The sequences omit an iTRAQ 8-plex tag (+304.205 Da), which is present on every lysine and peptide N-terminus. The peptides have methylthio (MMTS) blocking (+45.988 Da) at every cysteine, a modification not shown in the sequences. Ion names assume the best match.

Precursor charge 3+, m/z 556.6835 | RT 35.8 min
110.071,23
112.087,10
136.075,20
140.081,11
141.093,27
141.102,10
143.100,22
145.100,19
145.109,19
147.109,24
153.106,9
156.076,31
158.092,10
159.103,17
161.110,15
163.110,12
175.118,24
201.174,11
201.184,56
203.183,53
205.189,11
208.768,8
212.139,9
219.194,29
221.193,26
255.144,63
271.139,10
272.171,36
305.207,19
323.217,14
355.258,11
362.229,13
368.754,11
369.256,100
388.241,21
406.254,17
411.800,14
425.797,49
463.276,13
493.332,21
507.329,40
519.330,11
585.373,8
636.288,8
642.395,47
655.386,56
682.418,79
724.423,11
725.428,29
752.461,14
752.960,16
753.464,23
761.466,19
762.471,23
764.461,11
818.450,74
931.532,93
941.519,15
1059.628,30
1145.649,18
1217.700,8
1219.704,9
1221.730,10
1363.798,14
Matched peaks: y1 (175.118), y2 (272.171), y6 (655.386), y7 (818.450), y8 (931.532), b1++ (369.256), b2++ (425.797), b3++ (507.329), b5++ (585.373), b6++ (642.395), y1-NH3 (158.092), y2-NH3 (255.144), int. VGN (271.139), immonium R-NH3 (112.087), immonium Y (136.075)
Best candidate: KLYVGNIPR
Chance of being right: 99%
Mods: only the fixed ones
Chemical formula: C63[13C]14H130N20[15N]2O18
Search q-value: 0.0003
Residues the ladder does not order: V4-G5

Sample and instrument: Organism of origin: Triticum aestivum. Near-isogenic wheat lines differing at the drought tolerance QTL qDSI.4B.1 on chromosome 4BS (tolerant versus susceptible isolines) were grown under well-watered or drought stress conditions, and flag leaves were sampled 7 days after anthesis. Leaf proteomes were compared by iTRAQ 8-plex labelling to find proteins behind the tolerance, with three biological replicates. Sample details: strain: near-isogenic line pair qDSI.4B.1-8; material: flag leaf; time: 7 days after anthesis; fraction: 8. Proteolysis: trypsin. Spectra from Q Exactive HF.